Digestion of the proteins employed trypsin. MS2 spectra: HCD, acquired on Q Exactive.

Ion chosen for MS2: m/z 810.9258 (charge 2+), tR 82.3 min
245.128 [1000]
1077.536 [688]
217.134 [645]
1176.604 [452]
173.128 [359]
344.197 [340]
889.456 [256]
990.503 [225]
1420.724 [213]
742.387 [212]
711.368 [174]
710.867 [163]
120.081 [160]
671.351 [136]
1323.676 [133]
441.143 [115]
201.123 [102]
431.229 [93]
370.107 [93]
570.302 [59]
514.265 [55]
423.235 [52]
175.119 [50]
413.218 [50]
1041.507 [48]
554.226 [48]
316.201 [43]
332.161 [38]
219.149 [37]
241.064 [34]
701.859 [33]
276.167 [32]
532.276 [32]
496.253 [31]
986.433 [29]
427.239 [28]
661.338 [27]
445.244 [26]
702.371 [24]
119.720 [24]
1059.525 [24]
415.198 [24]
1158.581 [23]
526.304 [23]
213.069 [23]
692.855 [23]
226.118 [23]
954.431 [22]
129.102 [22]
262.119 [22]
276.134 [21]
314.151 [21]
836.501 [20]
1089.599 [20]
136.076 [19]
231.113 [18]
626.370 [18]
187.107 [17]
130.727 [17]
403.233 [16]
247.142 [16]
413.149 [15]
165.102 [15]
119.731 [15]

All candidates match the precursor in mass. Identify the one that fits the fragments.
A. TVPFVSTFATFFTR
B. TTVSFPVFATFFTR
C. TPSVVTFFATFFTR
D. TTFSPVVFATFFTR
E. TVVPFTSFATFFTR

Option A: TVPFVSTFATFFTR.

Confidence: 99%
Peak assignments:
* 245.128 = internal PF
* 1077.536 = y9
* 217.134 = internal PF-CO
* 1176.604 = y10
* 173.128 = a2
* 344.197 = internal VPF
* 889.456 = y7
* 990.503 = y8
* 1420.724 = y12
* 742.387 = y6
* 711.368 = y12(2+)+i
* 710.867 = y12(2+)
* 120.081 = imm. F
* 671.351 = y5
* 1323.676 = y11
* 201.123 = b2
* 431.229 = internal PFVS
* 570.302 = y4
* 423.235 = y3
* 175.119 = y1
* 219.149 = internal FV-CO
* 701.859 = y12-H2O(2+)
* 276.167 = y2
* 532.276 = internal PFVST
* 427.239 = b4-H2O
* 445.244 = b4
* 1059.525 = y9-H2O
* 526.304 = b5-H2O
* 187.107 = internal VS
* 247.142 = internal FV